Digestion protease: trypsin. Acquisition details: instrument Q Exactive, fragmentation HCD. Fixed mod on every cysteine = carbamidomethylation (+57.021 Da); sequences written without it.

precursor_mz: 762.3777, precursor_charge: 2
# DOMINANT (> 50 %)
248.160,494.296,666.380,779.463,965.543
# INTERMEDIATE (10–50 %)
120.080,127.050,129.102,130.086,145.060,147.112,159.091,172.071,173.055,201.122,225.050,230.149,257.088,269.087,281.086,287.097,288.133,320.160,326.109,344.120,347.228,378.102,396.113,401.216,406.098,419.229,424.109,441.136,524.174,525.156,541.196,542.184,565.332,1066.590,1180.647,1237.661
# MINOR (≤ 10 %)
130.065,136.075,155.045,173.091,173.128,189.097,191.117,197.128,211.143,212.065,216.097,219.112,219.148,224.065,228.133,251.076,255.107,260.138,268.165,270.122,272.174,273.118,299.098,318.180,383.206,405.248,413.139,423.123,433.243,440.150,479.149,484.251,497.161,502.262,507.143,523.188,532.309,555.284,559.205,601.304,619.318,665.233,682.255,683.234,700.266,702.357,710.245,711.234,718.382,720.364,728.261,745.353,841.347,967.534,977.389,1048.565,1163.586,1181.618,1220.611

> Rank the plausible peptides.
DGNGNTWLTAFVTK
Certainty: 99%

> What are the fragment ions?
y1 (147.112), y2 (248.160), y3 (347.228), y4 (494.296), y5 (565.332), y6 (666.380), y7 (779.463), y8 (965.543), y9 (1066.590), y11 (1237.661), b2 (173.055), b3 (287.097), b4 (344.120), b6 (559.205), y1-H2O (129.102), y1-NH3 (130.086), y2-H2O (230.149), b2-H2O (155.045), b3-H2O (269.087), b4-H2O (326.109), b5-H2O (440.150), b5-NH3 (441.136), b6-H2O (541.196), b6-NH3 (542.184), b7-NH3 (728.261), b8-NH3 (841.347), a2 (145.060), GN internal (172.071), TA internal (173.091), VT-CO internal (173.128), AF-CO internal (191.117), VT internal (201.122), NT internal (216.097), AF internal (219.112), GNT-H2O internal (255.107), TW-CO internal (260.138), TW-H2O internal (270.122), GNT internal (273.118), TW internal (288.133), AFV internal (318.180), TAF internal (320.160), TWL-H2O internal (383.206), TWL internal (401.216), TAFV internal (419.229), LTAF internal (433.243), TWLT internal (502.262), Imm-F (120.080), Imm-W (159.091)

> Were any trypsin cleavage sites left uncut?
It has none.

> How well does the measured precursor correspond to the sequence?
Using the theoretical m/z of 762.3781, one obtains an error of -0.5 ppm.